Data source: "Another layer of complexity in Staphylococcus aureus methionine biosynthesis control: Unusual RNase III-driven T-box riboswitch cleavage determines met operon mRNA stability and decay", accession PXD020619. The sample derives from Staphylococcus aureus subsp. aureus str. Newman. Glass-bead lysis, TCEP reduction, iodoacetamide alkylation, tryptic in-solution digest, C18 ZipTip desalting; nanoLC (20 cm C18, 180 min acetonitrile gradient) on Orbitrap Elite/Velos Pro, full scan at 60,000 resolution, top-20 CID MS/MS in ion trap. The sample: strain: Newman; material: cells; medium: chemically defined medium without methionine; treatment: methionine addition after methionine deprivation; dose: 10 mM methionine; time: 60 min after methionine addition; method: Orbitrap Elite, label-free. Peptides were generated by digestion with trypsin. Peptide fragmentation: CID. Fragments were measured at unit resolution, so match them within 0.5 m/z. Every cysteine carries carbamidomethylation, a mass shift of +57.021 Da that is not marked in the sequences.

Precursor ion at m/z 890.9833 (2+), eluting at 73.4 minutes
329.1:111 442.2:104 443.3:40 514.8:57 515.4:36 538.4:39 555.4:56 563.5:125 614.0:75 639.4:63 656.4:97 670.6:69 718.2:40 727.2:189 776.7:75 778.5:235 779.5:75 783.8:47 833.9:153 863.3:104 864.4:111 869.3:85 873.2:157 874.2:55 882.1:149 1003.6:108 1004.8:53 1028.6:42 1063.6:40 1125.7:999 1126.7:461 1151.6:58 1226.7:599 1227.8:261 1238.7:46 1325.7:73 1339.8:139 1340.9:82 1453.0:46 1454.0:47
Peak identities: 778.5 is y8; 1028.6 is y10 +HI; 514.8 is y10++; 1125.7 is y11 +P; 1226.7 is y12 +T; 614.0 is y12++; 1339.8 is y13 +I; 670.6 is y13++; 1453.0 is y14 +L; 727.2 is y14++; 776.7 is y15++ +V; 833.9 is y16++ +N; 329.1 is b3 +DNV; 442.2 is b4 +L; 555.4 is b5 +I; 656.4 is b6 +T; 1003.6 is b9 +PHI; 538.4 is b5-NH3; 639.4 is b6-NH3; 563.5 is y5 or y11++; 882.1 is precursor-H2O++; 443.3 is b4 13C; 779.5 is y8 13C; 1004.8 is b9 13C; 1126.7 is y11 13C; 1227.8 is y12 13C; 1340.9 is y13 13C; 1454.0 is y14 13C
Assignment: DNVLITPHIGSASVTTR
Probability: 99%
Calculated monoisotopic mass: 1779.9479 Da
Precursor mass error: +2.3 ppm
Matched intensity: 84%
Bonds covered: 8 of 16
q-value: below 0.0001
Precursor neutral mass: 1779.952 Da
Order not fixed by the main ion series: H8-I9, G10-R17